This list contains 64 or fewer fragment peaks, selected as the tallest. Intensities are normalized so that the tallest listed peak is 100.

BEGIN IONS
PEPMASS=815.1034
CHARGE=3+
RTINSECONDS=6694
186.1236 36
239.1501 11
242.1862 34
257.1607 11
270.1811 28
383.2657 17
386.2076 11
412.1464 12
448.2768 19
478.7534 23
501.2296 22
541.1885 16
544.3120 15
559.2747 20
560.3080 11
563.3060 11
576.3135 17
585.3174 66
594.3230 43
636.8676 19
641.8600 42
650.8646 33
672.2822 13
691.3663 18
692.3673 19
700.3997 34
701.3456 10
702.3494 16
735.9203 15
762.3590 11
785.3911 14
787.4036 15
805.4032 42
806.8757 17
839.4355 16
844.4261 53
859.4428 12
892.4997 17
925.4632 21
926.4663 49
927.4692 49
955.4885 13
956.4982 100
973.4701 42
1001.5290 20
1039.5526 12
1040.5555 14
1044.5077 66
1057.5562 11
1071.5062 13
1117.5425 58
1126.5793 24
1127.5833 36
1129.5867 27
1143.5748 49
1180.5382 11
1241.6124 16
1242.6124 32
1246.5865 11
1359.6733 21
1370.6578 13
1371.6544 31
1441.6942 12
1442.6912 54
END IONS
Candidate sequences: {"RVTINK[Carbamidomethyl]DTTTIVAEGNEAAVGAR": "less likely, 25%", "RVTINKD[Carbamidomethyl]TTTIVAEGNEAAVGAR": "less likely, 5%", "none of these": "more likely than not, 70%"}
Identified fragments under the best match:
* 585.3174 = b10-H2O++
* 1044.5077 = y11
* 844.4261 = y9
* 1143.5748 = y12
* 594.3230 = b10++
* 973.4701 = y10
* 641.8600 = b11-H2O++
* 700.3997 = b12++
* 650.8646 = b11++
* 1126.5793 = b22-NH3++
* 787.4036 = y8
* 735.9203 = b13++
* 239.1501 = b2-NH3

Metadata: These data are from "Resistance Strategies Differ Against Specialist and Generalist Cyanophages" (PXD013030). Sample conditions: organism: Synechococcus; treatment: cyanophage infection. Proteins were subjected to digestion with trypsin. The mass spectrometer used was Q Exactive, with HCD as the fragmentation method.